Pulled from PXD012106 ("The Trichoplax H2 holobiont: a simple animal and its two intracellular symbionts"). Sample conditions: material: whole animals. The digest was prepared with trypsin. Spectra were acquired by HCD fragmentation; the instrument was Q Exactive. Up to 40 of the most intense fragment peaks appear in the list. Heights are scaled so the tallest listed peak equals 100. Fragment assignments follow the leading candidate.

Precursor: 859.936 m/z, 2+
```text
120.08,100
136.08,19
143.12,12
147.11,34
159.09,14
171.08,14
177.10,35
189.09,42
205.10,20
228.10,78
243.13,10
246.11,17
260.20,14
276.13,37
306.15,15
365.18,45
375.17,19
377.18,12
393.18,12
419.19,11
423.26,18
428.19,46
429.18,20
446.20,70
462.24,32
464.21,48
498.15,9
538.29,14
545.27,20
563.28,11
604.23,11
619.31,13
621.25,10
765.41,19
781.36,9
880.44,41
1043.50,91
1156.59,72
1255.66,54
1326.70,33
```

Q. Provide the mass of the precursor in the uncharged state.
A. 1717.857 Da; that is (m/z − 1.00728) times 2.

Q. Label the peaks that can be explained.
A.
120.08 → imm. F
136.08 → imm. Y
147.11 → y1
171.08 → b2-H2O
177.10 → internal-GF-CO
189.09 → b2
205.10 → internal-GF
228.10 → b3-H2O
246.11 → b3
260.20 → y2
276.13 → internal-GFA
306.15 → internal-TGF
365.18 → a4
375.17 → b4-H2O
377.18 → internal-TGFA
393.18 → b4
423.26 → y3
446.20 → b5-H2O
464.21 → b5
538.29 → y4
545.27 → b6-H2O
563.28 → b6
765.41 → y6
880.44 → y7
1043.50 → y8
1156.59 → y9
1255.66 → y10
1326.70 → y11

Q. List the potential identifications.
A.
1. STGFAVIYDNLDYLK (99%)

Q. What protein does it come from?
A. 40S ribosomal protein S24 (TRIADDRAFT_63155, B3SDG9, Trichoplax adhaerens), residues 70 to 84.

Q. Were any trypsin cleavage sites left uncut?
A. No missed cleavages.